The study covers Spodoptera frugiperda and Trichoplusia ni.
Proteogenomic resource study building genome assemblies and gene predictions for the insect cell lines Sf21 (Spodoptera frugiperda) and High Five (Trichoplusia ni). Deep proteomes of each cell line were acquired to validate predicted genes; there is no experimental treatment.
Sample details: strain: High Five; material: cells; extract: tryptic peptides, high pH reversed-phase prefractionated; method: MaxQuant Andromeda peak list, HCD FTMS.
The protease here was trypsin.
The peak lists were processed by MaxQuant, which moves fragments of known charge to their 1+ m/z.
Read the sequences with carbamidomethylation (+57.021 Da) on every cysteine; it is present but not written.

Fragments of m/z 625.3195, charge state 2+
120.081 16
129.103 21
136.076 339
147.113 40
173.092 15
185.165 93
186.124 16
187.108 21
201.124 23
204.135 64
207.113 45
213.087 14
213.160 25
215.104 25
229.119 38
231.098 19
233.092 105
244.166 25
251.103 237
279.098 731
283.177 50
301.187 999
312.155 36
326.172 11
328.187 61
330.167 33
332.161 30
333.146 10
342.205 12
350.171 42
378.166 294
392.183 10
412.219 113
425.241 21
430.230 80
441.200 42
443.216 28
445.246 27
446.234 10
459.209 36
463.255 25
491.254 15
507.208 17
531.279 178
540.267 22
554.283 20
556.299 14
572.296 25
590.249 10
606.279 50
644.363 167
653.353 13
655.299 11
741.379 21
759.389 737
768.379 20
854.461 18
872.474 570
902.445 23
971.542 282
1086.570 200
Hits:
#1 YDVIDITEPGK | 0.99
Modifications: none; Mass error: +0.5 ppm; Intensity explained: 91%; Bonds covered: 10 of 10; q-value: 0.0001; Neutral mass: 1248.624 Da
Peak identities: 129.103: y1-18, 136.076: immonium Y, 147.113: y1, 185.165: int VI-28, 186.124: y2-18, 187.108: y2-17, 201.124: int ID-28, 204.135: y2, 213.087: int TE-18, 213.160: int VI, 215.104: int DV, 229.119: int ID, 231.098: int TE, 251.103: a2, 279.098: b2, 283.177: y3-18, 301.187: y3, 312.155: int DIT-18, 328.187: int DVI, 330.167: int DIT, 342.205: int IDI, 350.171: a3, 378.166: b3, 412.219: y4-18, 430.230: y4, 443.216: int DVID, 459.209: int DITE, 463.255: a4, 491.254: b4, 531.279: y5, 606.279: b5, 644.363: y6, 741.379: y7-18, 759.389: y7, 854.461: y8-18, 872.474: y8, 971.542: y9, 1086.570: y10